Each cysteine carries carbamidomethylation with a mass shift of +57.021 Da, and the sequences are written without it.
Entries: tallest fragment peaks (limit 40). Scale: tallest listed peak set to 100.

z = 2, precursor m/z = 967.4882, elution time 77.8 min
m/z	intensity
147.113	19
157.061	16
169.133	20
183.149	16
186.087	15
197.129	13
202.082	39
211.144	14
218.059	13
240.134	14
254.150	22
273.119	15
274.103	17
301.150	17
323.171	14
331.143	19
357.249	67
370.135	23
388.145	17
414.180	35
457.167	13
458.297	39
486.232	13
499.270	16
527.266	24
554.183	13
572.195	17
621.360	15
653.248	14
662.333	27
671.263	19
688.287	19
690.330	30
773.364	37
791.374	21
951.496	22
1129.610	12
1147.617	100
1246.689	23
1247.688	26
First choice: SDANSNVVPVGCLYTPLK, probability 99%
Mods: only the fixed ones | Formula: C84H136N22O28S | Monoisotopic mass: 1932.9615 Da | Intensity explained: 80% | Bonds covered: 9 of 17 | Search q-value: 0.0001 | From protein: Protein transport protein SEC23 (SEC23, P15303) | Residues: 24-41 | Protein's organism: Saccharomyces cerevisiae | Order taken from the database: S1-A3, S5-V7, P9-V10, G11-L13, P16-L17
What each peak is: 147.11 -> y1, 169.13 -> internal-VP-CO, 183.15 -> internal-PL-CO, 186.09 -> internal-AN, 197.13 -> internal-VP, 202.08 -> internal-NS, 211.14 -> internal-PL, 218.06 -> internal-GC, 254.15 -> internal-PVG, 273.12 -> internal-ANS, 274.10 -> b3, 301.15 -> internal-SNV, 331.14 -> internal-GCL, 357.25 -> y3, 370.14 -> b4-H2O, 388.15 -> b4, 414.18 -> internal-PVGC, 457.17 -> b5-H2O, 458.30 -> y4, 527.27 -> internal-PVGCL, 572.20 -> b6-NH3, 621.36 -> y5, 671.26 -> b7-NH3, 688.29 -> b7, 690.33 -> internal-PVGCLY, 951.50 -> y8, 1129.61 -> y10-H2O, 1147.62 -> y10, 1246.69 -> y11, 1247.69 -> y11 13C

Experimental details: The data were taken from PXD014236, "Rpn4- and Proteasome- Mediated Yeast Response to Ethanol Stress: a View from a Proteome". Biological source: Saccharomyces cerevisiae. The sample: medium: YPD. Digest: trypsin. Instrument: Q Exactive HF.